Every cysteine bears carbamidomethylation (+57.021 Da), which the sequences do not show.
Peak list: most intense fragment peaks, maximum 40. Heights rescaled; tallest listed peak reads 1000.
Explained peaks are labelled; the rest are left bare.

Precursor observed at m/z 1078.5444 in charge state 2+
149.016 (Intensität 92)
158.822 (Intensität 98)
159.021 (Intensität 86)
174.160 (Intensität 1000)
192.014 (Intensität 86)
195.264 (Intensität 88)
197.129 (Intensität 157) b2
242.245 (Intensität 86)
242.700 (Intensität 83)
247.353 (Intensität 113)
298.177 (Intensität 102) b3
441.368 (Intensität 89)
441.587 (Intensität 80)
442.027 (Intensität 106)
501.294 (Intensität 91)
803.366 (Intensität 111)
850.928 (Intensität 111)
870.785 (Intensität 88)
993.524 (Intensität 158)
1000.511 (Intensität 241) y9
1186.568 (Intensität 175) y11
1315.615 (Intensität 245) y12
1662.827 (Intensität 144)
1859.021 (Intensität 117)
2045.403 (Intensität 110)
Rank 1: VPTPVFSIEGEPTQETAPTR (strong)
Precursor mass error: -2.5 ppm | Share of listed intensity explained: 24% | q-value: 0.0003 | Stretches of unproven order: V1-P2, P4-I8, G10-E11, P12-R20

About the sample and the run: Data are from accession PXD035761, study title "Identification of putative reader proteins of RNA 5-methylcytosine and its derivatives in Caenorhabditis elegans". organism=Caenorhabditis elegans. Digestion of the proteins employed trypsin. Acquired on Q Exactive. Note that fragments of known charge are reported as if singly charged.